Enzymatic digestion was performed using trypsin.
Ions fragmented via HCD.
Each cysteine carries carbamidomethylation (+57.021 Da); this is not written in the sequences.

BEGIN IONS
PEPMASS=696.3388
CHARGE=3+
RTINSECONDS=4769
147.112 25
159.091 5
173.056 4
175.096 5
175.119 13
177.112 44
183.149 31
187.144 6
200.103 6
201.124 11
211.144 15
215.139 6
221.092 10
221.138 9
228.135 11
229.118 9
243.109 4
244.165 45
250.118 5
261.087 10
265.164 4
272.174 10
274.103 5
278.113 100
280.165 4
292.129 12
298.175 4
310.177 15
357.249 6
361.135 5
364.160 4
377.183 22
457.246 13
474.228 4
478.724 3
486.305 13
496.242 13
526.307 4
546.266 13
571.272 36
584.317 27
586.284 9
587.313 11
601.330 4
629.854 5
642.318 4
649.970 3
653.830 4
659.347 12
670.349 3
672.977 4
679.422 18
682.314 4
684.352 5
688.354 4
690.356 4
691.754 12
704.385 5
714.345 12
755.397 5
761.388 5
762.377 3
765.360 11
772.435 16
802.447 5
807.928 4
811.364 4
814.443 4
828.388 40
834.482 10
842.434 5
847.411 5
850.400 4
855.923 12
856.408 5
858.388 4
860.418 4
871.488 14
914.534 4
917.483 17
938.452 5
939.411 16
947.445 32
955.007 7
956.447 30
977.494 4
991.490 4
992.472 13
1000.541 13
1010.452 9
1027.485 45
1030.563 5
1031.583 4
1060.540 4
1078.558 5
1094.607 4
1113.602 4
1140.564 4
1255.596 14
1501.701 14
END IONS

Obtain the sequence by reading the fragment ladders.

Since the precursor at m/z 696.3388 has charge 3+, its neutral mass is 2085.995 Da.

y-ion ladder, read starting at the C-terminus, from H2O plus a proton (19.018):
y1 147.112: +128.094 = K
y2 310.177: +163.065 = Y
y3 457.246: +147.069 = F
y4 586.284: +129.038 = E
y5 714.345: +128.061 = Q
y6 828.388: +114.043 = N
y7 956.447: +128.059 = Q
y8 1027.485: +71.038 = A
y9 1140.564: +113.079 = L/I
y10 1255.596: +115.032 = D
Intact peptide (MH+) less the final y ion: 831.41 = residues left unassigned

b ions: N-terminus first, starting mass one proton (1.007):
b2 278.113: +277.106 = maybe N + Y; order not shown
b3 377.183: +99.070 = V
b4 474.228: +97.045 = P
b5 587.313: +113.085 = L/I
b7 761.388: +174.075 = perhaps S + S
b9 947.445: +186.057 = maybe A + D, or E + G; order not shown
b10 1060.540: +113.095 = L/I

Joining the ladders at b 761.388 and y 1255.596: 71.03 = A

Putting the steps together: {277.106}VPL{174.075}ADLAQNQEFYK. This is not a full sequence. Mass does not tell L from I, so L stands for either.

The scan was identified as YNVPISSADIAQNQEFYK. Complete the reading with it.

YN weighs 277.106, for the gap of 277.106.
SS weighs 174.064, for the gap of 174.075.
Its calculated mass is 2086.001 Da, and the precursor gives 2085.995.

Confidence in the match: 0.99
Annotated peaks: {"147.112": "y1", "183.149": "int(PI-CO)", "200.103": "int(AQ)", "201.124": "int(IS)", "211.144": "int(PI)", "229.118": "int(DI)", "243.109": "int(QN)", "250.118": "a2", "261.087": "b2-NH3", "274.103": "int(SAD)", "278.113": "b2", "280.165": "int(PIS-H2O)", "298.175": "int(PIS)", "310.177": "y2", "361.135": "int(SSAD)", "377.183": "b3", "457.246": "y3", "474.228": "b4", "478.724": "y7++", "571.272": "int(PISSAD)", "586.284": "y4", "587.313": "b5", "714.345": "y5", "761.388": "b7", "811.364": "y6-NH3", "828.388": "y6", "847.411": "y15-NH3++", "855.923": "y15++", "938.452": "y7-H2O", "939.411": "y7-NH3", "947.445": "b9", "956.447": "y7", "1010.452": "y8-NH3", "1027.485": "y8", "1060.540": "b10", "1140.564": "y9", "1255.596": "y10", "1501.701": "b14"}